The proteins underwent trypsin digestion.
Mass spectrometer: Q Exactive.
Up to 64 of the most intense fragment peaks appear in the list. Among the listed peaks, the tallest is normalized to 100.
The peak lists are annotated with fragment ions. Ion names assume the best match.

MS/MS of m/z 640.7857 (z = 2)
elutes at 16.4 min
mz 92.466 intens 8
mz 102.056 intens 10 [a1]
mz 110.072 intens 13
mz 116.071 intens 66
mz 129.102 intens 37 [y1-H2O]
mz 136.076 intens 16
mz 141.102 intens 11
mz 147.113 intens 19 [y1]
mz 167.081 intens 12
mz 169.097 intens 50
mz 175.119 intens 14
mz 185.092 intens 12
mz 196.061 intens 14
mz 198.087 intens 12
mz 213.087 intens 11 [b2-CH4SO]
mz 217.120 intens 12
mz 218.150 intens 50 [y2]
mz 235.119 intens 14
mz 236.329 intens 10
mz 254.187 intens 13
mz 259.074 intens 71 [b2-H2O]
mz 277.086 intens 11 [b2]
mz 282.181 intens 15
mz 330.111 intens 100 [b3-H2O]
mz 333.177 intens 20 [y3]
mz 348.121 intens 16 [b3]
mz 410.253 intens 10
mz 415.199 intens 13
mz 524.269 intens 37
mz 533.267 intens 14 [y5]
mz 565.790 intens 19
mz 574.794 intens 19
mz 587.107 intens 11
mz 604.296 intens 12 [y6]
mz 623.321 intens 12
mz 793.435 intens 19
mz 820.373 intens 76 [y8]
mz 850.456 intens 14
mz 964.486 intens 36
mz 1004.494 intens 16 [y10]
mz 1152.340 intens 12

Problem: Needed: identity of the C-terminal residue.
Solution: It is lysine (K).

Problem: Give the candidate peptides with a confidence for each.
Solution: EM(ox)ALSEAAEN(deam)AK
Confidence in the match: 99%
Could also be: none close

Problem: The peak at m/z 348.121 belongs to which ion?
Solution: Peak at m/z 348.121, assigned b3: the first 3 residues (EMA), charge 1+.

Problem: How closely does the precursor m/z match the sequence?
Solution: Calculated m/z 640.7874 implies an error of -2.6 ppm.

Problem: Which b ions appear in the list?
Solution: b2 and b3.

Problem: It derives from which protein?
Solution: Tetratricopeptide repeat protein (MXAN_4208, Q1D4P0), residues 203 to 214.